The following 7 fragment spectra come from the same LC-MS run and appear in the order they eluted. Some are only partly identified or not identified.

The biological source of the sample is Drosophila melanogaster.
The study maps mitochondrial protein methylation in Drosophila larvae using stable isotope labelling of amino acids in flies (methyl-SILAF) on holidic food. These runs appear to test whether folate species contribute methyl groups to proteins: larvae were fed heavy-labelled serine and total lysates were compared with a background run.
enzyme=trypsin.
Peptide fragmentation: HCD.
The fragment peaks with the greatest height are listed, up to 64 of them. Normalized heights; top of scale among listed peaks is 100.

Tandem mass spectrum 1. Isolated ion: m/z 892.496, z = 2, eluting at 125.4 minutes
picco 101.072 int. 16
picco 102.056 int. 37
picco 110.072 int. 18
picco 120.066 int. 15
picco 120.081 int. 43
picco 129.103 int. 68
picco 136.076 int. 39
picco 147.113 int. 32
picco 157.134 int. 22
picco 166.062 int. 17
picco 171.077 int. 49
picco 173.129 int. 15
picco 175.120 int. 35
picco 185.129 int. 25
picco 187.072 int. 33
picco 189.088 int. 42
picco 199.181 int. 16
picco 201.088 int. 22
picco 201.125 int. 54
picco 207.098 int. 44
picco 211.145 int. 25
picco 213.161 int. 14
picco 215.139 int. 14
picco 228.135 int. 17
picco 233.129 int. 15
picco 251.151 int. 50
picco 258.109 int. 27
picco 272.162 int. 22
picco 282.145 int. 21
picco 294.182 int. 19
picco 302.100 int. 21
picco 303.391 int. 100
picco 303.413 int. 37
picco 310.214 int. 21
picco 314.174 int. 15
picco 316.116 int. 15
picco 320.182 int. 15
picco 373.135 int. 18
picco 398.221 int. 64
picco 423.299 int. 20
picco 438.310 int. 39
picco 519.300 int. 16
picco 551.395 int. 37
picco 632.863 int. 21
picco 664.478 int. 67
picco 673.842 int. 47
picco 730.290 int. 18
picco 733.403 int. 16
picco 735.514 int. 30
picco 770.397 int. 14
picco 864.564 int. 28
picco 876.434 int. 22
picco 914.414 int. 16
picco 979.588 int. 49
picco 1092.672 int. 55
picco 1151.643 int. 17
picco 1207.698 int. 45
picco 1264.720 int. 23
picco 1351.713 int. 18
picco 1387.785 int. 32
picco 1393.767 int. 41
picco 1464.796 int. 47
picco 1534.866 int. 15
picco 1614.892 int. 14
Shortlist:
1. KPLVIIAEDIDGEALST, probability 0.99
Chemical formula: C79H134N18O28 | Backbone bonds with an ion: 13 of 16 | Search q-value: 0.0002 | Taxon: Drosophila melanogaster | Observed mass: 1782.977 Da | Cleavage: one end was not made by the enzyme | Stretches of unproven order: K1-V4
Fragment assignments:
120.066  y(1)
207.098  y(2)
320.182  y(3)
438.310  b(4)
551.395  b(5)
664.478  b(6)
735.514  b(7)
864.564  b(8)
979.588  b(9)
1092.672  b(10)
1207.698  b(11)
1264.720  b(12)
632.863  b(12) 2+
1393.767  b(13)
1464.796  b(14)
102.056  y(1)-H2O
189.088  y(2)-H2O
258.109  int(GEA)
272.162  int(ALS)
302.100  int(DGE)
310.214  int(PLV)
314.174  int(IAE)
316.116  int(AED)
373.135  int(DGEA)
423.299  int(PLVI)

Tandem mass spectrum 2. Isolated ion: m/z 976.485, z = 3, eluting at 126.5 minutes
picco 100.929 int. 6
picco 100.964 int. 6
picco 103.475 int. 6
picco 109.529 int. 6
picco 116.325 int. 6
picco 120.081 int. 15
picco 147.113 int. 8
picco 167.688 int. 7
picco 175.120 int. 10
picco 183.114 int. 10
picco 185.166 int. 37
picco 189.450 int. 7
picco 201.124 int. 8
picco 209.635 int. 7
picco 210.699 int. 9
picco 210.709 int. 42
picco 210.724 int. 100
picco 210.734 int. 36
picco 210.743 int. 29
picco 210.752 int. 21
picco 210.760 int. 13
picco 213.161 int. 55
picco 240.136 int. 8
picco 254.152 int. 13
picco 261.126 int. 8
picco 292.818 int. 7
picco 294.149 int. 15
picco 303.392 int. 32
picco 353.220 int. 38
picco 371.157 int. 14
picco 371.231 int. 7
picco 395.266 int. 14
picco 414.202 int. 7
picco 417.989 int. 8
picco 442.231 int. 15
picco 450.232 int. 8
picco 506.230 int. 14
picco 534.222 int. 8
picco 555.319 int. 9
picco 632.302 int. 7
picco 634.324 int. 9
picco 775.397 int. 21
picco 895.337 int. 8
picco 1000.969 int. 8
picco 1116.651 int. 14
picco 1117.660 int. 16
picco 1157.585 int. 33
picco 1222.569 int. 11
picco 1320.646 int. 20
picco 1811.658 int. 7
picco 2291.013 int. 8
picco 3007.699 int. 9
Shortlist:
1. VIISAPSADAPMFVC(cam)GVNLDAYKPDM(ox)K selected as M+2, probability 0.60
Observed mass: 2926.433 Da (M+2 peak)
Fragment assignments:
147.113  y(1)
294.149  y(2)
506.230  y(4)
634.324  y(5)
1000.969  y(17) 2+
213.161  b(2)
442.231  y(4)-CH4SO
395.266  b(4)-H2O
185.166  a(2)
371.157  int(PSAD)
414.202  int(NLDA)
120.081  immonium F

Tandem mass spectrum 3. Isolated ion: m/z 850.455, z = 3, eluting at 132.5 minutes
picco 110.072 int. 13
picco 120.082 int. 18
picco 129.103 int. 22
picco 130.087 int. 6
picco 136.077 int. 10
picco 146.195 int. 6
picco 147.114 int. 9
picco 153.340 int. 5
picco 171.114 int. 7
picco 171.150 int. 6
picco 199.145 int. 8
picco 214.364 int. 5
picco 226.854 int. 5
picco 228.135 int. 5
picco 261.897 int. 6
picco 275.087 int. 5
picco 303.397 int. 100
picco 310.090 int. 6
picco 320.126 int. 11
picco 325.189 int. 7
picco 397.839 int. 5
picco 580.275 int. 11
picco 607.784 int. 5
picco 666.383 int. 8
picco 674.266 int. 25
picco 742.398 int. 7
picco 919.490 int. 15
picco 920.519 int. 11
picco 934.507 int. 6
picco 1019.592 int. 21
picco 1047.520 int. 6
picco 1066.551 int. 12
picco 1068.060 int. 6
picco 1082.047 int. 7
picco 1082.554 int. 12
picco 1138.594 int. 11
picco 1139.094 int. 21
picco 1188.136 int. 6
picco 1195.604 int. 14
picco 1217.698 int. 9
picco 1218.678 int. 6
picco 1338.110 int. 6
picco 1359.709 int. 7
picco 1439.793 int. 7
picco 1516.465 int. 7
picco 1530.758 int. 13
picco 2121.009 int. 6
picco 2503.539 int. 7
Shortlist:
1. KGPAPLNLEVPTHEFPNEGLLVVG + a sodium ion in place of a proton (+21.982 Da) (site open), probability 0.40
Observed mass: 2548.343 Da
Fragment assignments:
919.490  y(9)
1066.551  y(10)
1195.604  y(11)
1530.758  y(14)
920.519  b(9)
1019.592  b(10)
1217.698  b(12)
742.398  b(14) 2+
1082.047  b(20) 2+
1138.594  b(21) 2+
1188.136  b(22) 2+
325.189  int(PLN)
666.383  int(PLNLEV)
110.072  immonium H
120.082  immonium F
1082.554  b(20) 2+ M+1
1139.094  b(21) 2+ M+1

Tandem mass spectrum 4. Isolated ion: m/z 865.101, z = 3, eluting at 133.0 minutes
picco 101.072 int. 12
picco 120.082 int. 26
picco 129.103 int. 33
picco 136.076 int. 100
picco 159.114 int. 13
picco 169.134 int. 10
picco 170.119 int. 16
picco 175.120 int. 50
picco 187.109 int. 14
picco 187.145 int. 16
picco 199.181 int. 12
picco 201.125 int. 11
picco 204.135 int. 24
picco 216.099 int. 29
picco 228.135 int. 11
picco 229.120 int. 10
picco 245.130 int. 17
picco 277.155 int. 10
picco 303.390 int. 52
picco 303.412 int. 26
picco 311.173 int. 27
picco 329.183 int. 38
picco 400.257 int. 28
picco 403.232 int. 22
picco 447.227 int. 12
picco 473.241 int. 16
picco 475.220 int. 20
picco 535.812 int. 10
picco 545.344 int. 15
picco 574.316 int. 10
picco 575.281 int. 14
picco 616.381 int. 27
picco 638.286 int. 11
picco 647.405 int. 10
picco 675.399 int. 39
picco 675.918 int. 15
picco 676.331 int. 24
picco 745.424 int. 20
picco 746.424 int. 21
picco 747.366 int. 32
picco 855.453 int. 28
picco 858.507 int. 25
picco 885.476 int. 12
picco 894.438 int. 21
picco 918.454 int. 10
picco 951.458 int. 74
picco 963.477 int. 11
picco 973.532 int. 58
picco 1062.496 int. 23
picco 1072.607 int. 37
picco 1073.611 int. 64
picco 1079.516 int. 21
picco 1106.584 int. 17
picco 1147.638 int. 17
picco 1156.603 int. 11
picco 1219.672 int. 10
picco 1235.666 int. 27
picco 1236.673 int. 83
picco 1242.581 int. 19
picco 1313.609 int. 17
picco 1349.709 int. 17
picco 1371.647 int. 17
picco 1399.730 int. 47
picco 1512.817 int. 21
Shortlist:
1. KRNLYPFIDMAYQGFATGDIDR selected as M+2, probability 0.99
Chemical formula: C117H175N31O34S | Backbone bonds with an ion: 12 of 21 | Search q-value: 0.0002 | Observed mass: 2592.281 Da (M+2 peak) | Stretches of unproven order: K1-Y5, P6-D9, G18-D19, I20-D21
Fragment assignments:
175.120  y(1)
403.232  y(3)
575.281  y(5)
676.331  y(6)
747.366  y(7)
894.438  y(8)
951.458  y(9)
1079.516  y(10)
1242.581  y(11)
1313.609  y(12)
675.399  b(5)
1147.638  b(9)
574.316  b(9) 2+
1349.709  b(11)
1062.496  y(10)-NH3
647.405  a(5)
473.241  int(PFID)
101.072  immonium Q
120.082  immonium F
136.076  immonium Y

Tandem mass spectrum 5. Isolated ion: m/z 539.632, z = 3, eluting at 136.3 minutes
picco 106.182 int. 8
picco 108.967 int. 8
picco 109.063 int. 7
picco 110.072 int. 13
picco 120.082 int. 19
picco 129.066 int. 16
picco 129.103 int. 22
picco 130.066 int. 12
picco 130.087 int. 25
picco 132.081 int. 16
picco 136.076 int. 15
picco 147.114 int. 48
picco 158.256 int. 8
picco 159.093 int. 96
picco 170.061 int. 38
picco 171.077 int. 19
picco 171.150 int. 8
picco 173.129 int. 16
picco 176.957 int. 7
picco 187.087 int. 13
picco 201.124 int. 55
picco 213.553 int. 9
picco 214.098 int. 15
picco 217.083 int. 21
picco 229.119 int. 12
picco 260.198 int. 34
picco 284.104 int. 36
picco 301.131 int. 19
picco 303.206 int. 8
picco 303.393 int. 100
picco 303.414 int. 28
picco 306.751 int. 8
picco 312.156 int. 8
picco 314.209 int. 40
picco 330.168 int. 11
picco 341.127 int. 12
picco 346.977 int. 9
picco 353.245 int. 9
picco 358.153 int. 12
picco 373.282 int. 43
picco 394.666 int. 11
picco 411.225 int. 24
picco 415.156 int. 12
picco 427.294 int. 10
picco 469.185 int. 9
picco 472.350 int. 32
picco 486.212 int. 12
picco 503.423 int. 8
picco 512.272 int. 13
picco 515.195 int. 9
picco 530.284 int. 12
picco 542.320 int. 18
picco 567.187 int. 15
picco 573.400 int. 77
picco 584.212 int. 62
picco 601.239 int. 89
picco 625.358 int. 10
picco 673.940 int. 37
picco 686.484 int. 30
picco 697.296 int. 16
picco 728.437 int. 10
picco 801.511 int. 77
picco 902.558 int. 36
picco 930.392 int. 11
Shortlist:
1. WNGQDLTDLTVLIK selected as M+1, probability 0.99
Chemical formula: C73H118N18O23 | Backbone bonds with an ion: 12 of 13 | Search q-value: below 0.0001 | Taxon: Drosophila melanogaster | Observed mass: 1615.874 Da (M+1 peak) | Stretches of unproven order: W1-N2
Fragment assignments:
147.114  y(1)
260.198  y(2)
373.282  y(3)
472.350  y(4)
573.400  y(5)
686.484  y(6)
801.511  y(7)
902.558  y(8)
301.131  b(2)
358.153  b(3)
486.212  b(4)
601.239  b(5)
930.392  b(8)
129.103  y(1)-H2O
130.087  y(1)-NH3
284.104  b(2)-NH3
341.127  b(3)-NH3
469.185  b(4)-NH3
584.212  b(5)-NH3
697.296  b(6)-NH3
173.129  int(TV-CO)
201.124  int(TV)
217.083  int(TD)
229.119  int(DL)
312.156  int(DLT-H2O)
314.209  int(LTV)
330.168  int(DLT)
415.156  int(NGQD)
427.294  int(LTVL)
159.093  immonium W

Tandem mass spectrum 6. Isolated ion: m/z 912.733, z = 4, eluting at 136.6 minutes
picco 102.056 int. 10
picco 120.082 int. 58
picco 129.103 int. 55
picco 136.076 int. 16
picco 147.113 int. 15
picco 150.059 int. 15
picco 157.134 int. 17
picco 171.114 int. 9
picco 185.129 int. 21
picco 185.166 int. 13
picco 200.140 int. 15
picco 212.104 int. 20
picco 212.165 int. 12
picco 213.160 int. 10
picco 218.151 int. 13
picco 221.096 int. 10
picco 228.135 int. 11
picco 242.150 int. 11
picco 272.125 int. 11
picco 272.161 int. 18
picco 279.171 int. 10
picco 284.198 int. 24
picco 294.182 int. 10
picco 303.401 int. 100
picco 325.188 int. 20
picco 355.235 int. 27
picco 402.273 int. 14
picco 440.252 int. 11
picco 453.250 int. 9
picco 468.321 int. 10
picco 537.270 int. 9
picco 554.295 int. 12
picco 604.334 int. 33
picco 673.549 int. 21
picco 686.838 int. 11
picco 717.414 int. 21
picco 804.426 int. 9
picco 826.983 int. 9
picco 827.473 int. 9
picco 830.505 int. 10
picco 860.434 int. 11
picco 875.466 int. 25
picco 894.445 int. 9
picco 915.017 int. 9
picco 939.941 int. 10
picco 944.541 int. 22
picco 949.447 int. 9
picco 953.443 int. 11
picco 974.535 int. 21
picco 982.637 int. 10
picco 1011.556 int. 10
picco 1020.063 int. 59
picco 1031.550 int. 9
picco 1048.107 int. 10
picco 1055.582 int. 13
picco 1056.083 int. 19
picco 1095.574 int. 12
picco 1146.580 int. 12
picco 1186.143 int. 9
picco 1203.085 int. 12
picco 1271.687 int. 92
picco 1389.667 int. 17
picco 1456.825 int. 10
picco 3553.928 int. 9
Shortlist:
1. AKFGLDATAVGDEGGFAPNIQSNKEALNLISDAIAK selected as M+2, probability 0.90
Chemical formula: C160H257N43O54 | Backbone bonds with an ion: 17 of 35 | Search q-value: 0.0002 | Taxon: Drosophila melanogaster | Observed mass: 3646.903 Da (M+2 peak) | Stretches of unproven order: A1-K2, F3-T8, P18-L27, S31-D32, A33-I34
Fragment assignments:
147.113  y(1)
218.151  y(2)
402.273  y(4)
604.334  y(6)
717.414  y(7)
830.505  y(8)
944.541  y(9)
1020.063  y(19) 2+
1055.582  y(20) 2+
1186.143  y(23) 2+
200.140  b(2)
804.426  b(8)
875.466  b(9)
974.535  b(10)
1031.550  b(11)
1146.580  b(12)
1389.667  b(15)
129.103  y(1)-H2O
1011.556  y(19)-NH3 2+
228.135  int(AVG)
272.125  int(VGD)
272.161  int(TAV)
325.188  int(PNI)
453.250  int(PNIQ)
102.056  immonium E
120.082  immonium F
1056.083  y(20) 2+ M+1

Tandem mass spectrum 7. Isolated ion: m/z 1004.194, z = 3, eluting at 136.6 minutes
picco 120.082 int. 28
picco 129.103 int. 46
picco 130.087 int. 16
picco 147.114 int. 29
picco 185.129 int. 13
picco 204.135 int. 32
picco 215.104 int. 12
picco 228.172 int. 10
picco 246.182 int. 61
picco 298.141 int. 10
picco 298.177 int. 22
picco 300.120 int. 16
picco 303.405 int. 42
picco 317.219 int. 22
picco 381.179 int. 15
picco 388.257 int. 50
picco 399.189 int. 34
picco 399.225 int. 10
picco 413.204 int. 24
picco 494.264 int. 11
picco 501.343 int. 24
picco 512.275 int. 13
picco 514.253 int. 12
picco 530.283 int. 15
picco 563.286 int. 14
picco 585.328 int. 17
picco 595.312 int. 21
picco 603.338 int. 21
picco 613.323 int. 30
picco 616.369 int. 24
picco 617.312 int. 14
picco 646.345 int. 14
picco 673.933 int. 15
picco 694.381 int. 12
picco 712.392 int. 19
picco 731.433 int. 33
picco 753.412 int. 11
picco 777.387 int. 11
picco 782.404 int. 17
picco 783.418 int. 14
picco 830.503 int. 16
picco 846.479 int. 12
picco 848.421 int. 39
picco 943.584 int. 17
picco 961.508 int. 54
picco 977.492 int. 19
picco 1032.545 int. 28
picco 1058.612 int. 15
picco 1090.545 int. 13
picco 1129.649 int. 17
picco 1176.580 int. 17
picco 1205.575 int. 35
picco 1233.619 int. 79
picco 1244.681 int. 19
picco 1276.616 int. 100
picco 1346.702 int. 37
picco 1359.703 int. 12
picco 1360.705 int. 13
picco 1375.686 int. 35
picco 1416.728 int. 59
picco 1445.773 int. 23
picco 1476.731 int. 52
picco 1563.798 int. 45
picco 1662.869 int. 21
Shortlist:
1. KSTLTDMAIASGGIVFGDDADLVKLEDVK selected as M+2, probability 0.99
Chemical formula: C131H218N32O46S | Backbone bonds with an ion: 19 of 28 | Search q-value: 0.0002 | Taxon: Drosophila melanogaster | Observed mass: 3009.560 Da (M+2 peak) | Stretches of unproven order: K1-D6, S11-G13, L25-D27
Fragment assignments:
147.114  y(1)
246.182  y(2)
603.338  y(5)
731.433  y(6)
830.503  y(7)
943.584  y(8)
1058.612  y(9)
1129.649  y(10)
1244.681  y(11)
1359.703  y(12)
1416.728  y(13)
1563.798  y(14)
782.404  y(14) 2+
1662.869  y(15)
646.345  b(6)
777.387  b(7)
848.421  b(8)
961.508  b(9)
1032.545  b(10)
1233.619  b(13)
617.312  b(13) 2+
1346.702  b(14)
1445.773  b(15)
129.103  y(1)-H2O
130.087  y(1)-NH3
228.172  y(2)-H2O
585.328  y(5)-H2O
185.129  int(AI)
215.104  int(DV)
399.225  int(ADLV)
120.082  immonium F
1360.705  y(12) M+1